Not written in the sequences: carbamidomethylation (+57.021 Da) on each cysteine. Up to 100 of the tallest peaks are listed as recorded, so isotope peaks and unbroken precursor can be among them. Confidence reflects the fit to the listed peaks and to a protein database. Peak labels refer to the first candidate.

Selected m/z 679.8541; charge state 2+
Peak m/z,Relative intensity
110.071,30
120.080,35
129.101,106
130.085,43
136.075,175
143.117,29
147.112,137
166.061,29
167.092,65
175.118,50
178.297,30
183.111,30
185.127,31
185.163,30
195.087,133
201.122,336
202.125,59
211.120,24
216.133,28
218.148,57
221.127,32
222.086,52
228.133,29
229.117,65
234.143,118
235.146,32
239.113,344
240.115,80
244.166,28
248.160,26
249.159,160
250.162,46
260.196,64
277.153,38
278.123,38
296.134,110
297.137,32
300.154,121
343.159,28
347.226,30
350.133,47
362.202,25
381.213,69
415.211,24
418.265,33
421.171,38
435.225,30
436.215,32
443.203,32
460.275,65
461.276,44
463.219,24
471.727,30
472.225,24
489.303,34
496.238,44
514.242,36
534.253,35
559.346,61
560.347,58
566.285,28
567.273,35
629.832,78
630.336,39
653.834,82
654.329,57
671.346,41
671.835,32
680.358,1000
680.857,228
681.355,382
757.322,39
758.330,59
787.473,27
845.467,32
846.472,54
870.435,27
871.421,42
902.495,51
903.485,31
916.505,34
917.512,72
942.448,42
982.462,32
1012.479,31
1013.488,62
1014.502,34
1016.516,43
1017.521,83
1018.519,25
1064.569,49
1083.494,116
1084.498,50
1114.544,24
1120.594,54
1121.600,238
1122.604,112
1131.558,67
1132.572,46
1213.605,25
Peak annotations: imm. H 110.071; imm. F 120.080; y1-H2O 129.101; y1-NH3 130.085; y1 147.112; a2 211.120; y2-H2O 216.133; y2 234.143; y2 M+1 235.146; b2 239.113; b2 M+1 240.115; b3-H2O 278.123; b3 296.134; b3 M+1 297.137; int(ADL) 300.154; y3 347.226; y4 418.265; b4 443.203; y5 489.303; b5 514.242; prec-NH3++ 671.346; b8 757.322; y9 845.467; y10 916.505; b11 1012.479; y12 1120.594
Proposed peptide: THGFAGADLAALSK [0.99]
Mods: none | Monoisotopic mass: 1357.6990 Da | Mass error: -3.9 ppm | Explained intensity: 23% | Backbone bonds with an ion: 10 of 13

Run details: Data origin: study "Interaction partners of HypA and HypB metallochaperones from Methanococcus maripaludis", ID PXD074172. The sample was obtained from Methanococcus maripaludis. Experimental condition: material: Strep-Tactin affinity-purified protein complexes. Peptides were generated by digestion with trypsin. Data acquired on Orbitrap Fusion Lumos.